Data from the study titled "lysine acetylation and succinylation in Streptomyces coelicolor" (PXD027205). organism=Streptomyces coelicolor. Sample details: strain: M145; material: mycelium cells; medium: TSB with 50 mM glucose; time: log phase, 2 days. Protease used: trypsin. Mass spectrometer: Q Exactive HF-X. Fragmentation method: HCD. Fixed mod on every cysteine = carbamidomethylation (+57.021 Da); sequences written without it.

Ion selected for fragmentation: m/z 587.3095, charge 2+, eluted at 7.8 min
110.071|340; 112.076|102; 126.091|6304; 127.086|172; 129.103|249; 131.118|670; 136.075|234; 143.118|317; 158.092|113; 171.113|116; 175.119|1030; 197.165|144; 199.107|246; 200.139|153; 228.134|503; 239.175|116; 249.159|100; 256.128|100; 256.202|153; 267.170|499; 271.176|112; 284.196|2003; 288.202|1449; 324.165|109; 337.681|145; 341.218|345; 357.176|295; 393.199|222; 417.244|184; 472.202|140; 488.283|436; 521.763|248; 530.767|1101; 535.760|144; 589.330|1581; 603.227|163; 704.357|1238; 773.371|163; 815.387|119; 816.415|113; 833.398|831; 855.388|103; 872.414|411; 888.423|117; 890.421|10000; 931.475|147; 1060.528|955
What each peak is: 175.119: y1; 288.202: y2; 417.244: y3; 488.283: y4; 589.330: y5; 704.357: y6; 833.398: y7; 890.421: y8; 1060.528: y9; 530.767: y9^2+; 284.196: b2; 341.218: b3; 158.092: y1-NH3; 271.176: y2-NH3; 815.387: y7-H2O; 872.414: y8-H2O; 521.763: y9-H2O^2+; 267.170: b2-NH3; 256.202: a2; 200.139: K(ac)G-CO internal; 228.134: K(ac)G internal; 357.176: K(ac)GE internal; 472.202: K(ac)GED internal; 126.091: K(ac)-NH3 immonium; 143.118: K(ac) immonium
Putative peptide: LK(ac)GEDTAEIR
P(correct): 0.99
Modifications: acetylation on K2 | Calculated monoisotopic mass: 1172.6037 Da | Share of listed intensity explained: 88% | Protein match: Chaperone protein DnaK (dnaK, Q05558) | Taxon: Streptomyces coelicolor | Residues the ladder does not order: none